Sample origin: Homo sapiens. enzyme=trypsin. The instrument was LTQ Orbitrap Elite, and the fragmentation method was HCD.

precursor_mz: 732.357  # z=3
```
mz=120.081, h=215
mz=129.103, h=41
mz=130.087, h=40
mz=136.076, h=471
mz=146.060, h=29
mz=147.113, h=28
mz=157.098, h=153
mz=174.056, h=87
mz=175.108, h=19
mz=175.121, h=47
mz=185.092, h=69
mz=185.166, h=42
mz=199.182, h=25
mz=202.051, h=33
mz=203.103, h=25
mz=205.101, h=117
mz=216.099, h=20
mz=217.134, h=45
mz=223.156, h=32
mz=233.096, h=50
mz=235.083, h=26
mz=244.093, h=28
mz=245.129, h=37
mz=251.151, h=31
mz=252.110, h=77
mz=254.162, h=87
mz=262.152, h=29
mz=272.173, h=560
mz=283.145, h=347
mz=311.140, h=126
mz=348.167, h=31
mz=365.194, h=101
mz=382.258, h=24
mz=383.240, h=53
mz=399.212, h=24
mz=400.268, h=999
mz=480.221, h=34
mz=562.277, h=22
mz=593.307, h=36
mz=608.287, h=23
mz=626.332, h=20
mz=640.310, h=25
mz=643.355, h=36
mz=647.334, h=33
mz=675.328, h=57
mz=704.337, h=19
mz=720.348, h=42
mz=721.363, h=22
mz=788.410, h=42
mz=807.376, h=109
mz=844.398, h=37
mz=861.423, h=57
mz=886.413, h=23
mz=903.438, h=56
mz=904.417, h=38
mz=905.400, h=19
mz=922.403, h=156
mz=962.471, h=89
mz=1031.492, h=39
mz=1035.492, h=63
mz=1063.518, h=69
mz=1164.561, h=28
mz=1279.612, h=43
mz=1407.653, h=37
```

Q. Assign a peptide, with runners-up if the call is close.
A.
1. YFLNHIDQTTTW[Dioxidation]QDPRK, probability 90%

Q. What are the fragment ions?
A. Imm-F 120.081, y1-18 129.103, y1-17 130.087, Imm-Y 136.076, y1 147.113, internal TT-28 175.108, internal TT-18 185.092, internal TT 203.103, internal DQ-28 216.099, internal HI-28 223.156, internal DQ 244.093, internal HI 251.151, internal NH 252.110, internal PR 254.162, a2 283.145, b2 311.140, internal LNH 365.194, y3-18 382.258, y3-17 383.240, y3 400.268, internal NHID 480.221, y5-17 626.332, y5 643.355, a5 647.334, b5 675.328, b6 788.410, y6-17 844.398, y6 861.423, b7 903.438, y7 962.471, b8 1031.492, y8 1063.518, y9 1164.561, y11 1407.653

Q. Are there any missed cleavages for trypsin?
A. 1; cleavage was missed after R16.

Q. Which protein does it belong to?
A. Transcriptional coactivator YAP1 (YAP1, P46937), residues 188 to 204.

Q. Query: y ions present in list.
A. y1, y3, y5, y6, y7, y8, y9 and y11.